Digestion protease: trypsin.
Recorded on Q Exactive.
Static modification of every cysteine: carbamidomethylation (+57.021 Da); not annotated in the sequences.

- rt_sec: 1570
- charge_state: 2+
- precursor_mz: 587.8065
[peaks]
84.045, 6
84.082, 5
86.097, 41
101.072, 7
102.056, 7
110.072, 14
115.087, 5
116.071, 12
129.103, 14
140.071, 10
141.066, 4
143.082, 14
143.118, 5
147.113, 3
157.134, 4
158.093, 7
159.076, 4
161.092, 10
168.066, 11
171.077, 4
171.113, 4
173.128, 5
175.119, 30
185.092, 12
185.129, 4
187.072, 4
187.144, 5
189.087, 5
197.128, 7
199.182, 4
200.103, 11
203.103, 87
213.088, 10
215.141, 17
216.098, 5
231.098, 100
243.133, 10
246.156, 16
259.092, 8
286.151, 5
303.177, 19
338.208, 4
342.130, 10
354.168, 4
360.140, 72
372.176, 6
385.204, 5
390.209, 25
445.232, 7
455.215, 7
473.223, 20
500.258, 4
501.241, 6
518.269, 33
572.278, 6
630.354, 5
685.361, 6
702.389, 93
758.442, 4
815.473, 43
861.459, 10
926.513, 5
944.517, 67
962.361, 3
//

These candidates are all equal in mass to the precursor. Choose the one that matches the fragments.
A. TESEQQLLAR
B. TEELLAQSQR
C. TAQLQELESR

Option: B; peptide: TEELLAQSQR.

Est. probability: 99%
Peaks accounted for: imm(E-H2O) at 84.045, imm(L/I) at 86.097, imm(Q) at 101.072, imm(E) at 102.056, int. LA-CO at 157.134, y1-NH3 at 158.093, y1 at 175.119, int. LA at 185.129, int. AQ at 200.103, a2 at 203.103, b2-H2O at 213.088, int. EL-CO at 215.141, int. QS at 216.098, b2 at 231.098, int. EL at 243.133, int. EE at 259.092, y2-NH3 at 286.151, y2 at 303.177, b3-H2O at 342.130, int. EEL-H2O at 354.168, b3 at 360.140, int. EEL at 372.176, y3 at 390.209, a4 at 445.232, b4-H2O at 455.215, b4 at 473.223, y4-H2O at 500.258, y4-NH3 at 501.241, y4 at 518.269, y5-NH3 at 572.278, y6-NH3 at 685.361, y6 at 702.389, y7 at 815.473, y8-H2O at 926.513, y8 at 944.517